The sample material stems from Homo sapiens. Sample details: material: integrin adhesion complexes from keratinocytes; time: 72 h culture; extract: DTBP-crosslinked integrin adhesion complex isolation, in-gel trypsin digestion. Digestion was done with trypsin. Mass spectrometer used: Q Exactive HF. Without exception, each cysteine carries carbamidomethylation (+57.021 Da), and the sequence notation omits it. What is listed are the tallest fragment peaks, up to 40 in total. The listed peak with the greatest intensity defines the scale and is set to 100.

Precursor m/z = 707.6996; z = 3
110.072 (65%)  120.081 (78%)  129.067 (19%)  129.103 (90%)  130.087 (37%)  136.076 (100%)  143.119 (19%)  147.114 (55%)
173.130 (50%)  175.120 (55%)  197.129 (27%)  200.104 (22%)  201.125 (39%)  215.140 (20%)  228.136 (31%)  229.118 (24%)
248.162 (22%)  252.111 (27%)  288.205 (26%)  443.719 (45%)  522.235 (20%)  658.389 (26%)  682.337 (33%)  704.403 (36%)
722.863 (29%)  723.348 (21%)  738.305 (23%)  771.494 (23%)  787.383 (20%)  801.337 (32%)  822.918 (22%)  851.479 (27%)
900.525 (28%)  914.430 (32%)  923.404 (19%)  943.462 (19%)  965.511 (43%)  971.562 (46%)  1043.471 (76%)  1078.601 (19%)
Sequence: VQEK[+27.9949]CQLEINFNTLQTK
Certainty: very likely, 85%
Could also be: [+27.9949]-VQEKCQLEINFNTLQTK [long shot, 5%]
Calculated monoisotopic mass: 2120.0572 Da; Error: +9.3 ppm; Intensity explained: 39%; Backbone bonds with an ion: 8 of 16; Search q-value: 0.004; Neutral mass: 2120.077 Da
What each peak is, taking the likeliest candidate:
110.072 (65%)[?]  120.081 (78%)[imm(F)]  129.067 (19%)[?]  129.103 (90%)[y(1)-H2O]  130.087 (37%)[y(1)-NH3]  136.076 (100%)[?]  143.119 (19%)[?]  147.114 (55%)[y(1)]
173.130 (50%)[?]  175.120 (55%)[?]  197.129 (27%)[?]  200.104 (22%)[?]  201.125 (39%)[?]  215.140 (20%)[?]  228.136 (31%)[b(2)]  229.118 (24%)[?]
248.162 (22%)[y(2)]  252.111 (27%)[?]  288.205 (26%)[?]  443.719 (45%)[?]  522.235 (20%)[b(8) 2+]  658.389 (26%)[?]  682.337 (33%)[?]  704.403 (36%)[y(6)]
722.863 (29%)[?]  723.348 (21%)[?]  738.305 (23%)[?]  771.494 (23%)[?]  787.383 (20%)[?]  801.337 (32%)[?]  822.918 (22%)[?]  851.479 (27%)[y(7)]
900.525 (28%)[?]  914.430 (32%)[b(7)]  923.404 (19%)[?]  943.462 (19%)[?]  965.511 (43%)[y(8)]  971.562 (46%)[?]  1043.471 (76%)[b(8)]  1078.601 (19%)[y(9)]